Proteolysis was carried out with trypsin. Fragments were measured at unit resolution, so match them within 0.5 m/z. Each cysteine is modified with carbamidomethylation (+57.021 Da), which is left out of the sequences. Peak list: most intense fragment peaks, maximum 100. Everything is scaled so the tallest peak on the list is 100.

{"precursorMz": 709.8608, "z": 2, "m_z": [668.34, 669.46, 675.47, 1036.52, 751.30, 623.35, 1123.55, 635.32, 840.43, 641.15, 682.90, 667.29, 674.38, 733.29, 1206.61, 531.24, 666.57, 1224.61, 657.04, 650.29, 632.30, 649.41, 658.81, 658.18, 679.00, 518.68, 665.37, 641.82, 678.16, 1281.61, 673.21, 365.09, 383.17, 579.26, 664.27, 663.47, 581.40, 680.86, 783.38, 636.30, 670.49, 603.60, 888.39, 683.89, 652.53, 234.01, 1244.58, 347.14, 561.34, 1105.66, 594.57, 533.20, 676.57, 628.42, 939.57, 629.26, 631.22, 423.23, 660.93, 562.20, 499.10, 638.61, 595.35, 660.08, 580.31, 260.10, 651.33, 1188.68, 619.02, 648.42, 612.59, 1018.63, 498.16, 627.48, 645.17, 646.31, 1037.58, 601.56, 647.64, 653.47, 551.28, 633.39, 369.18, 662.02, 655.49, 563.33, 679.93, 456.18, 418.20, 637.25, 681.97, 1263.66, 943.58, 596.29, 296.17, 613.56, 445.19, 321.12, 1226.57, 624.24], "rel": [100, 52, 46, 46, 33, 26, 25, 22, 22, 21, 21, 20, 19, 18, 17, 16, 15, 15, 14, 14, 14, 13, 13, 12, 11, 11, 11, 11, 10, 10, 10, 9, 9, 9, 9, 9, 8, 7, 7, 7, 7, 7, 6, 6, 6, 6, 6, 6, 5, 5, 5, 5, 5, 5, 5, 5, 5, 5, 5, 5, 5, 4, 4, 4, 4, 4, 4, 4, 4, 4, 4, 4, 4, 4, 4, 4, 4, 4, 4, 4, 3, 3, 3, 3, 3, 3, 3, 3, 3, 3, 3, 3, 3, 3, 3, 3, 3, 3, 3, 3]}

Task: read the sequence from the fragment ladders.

Converting the precursor at m/z 709.8608 (2+) to neutral mass gives 1417.707 Da.

Take water plus a proton (19.018) as the start and read the y series from the C-terminus:
y(n) 531.24: +512.22 = unidentified residues
y(n) 668.34: +137.10 = H
y(n) 783.38: +115.04 = D
y(n) 840.43: +57.05 = G
y(n) 939.57: +99.14 = V
y(n) 1036.52: +96.95 = P
y(n) 1123.55: +87.03 = S
y(n) 1224.61: +101.06 = T
y(n) 1281.61: +57.00 = G
MH+ minus the last y ion: 137.10 = H

b series read N-terminus first; origin at a proton (1.007):
b(n) 296.17: +295.16 = unidentified residues
b(n) 383.17: +87.00 = S
b(n) 579.26: +196.09 = possibly P + V (order not shown)
b(n) 636.30: +57.04 = G
b(n) 751.30: +115.00 = D
b(n) 888.39: +137.09 = H
b(n) 1244.58: +356.19 = unidentified residues
Mass difference, last b ion to MH+ minus H2O: 156.12 = R

So far the sequence reads HGTSPVGDH[356.19 Da]R, with masses in place of the unread parts.

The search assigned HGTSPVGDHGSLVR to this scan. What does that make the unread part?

GSLV weighs 356.206, for the gap of 356.19.
Calculated mass 1417.706 Da; observed 1417.707 Da.

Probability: 99%
Peak labels: {"531.24": "y5", "668.34": "y6", "783.38": "y7", "840.43": "y8", "939.57": "y9", "1036.52": "y10", "518.68": "y10++", "1123.55": "y11", "1224.61": "y12", "1281.61": "y13", "641.82": "y13++", "296.17": "b3", "383.17": "b4", "579.26": "b6", "636.30": "b7", "751.30": "b8", "888.39": "b9", "1244.58": "b13", "650.29": "y6-H2O", "1206.61": "y12-H2O", "1263.66": "y13-H2O", "632.30": "y13-H2O++", "365.09": "b4-H2O", "561.34": "b6-H2O", "733.29": "b8-H2O", "1226.57": "b13-H2O", "551.28": "a6", "580.31": "b6 13C", "637.25": "b7 13C", "669.46": "y6 13C", "1037.58": "y10 13C"}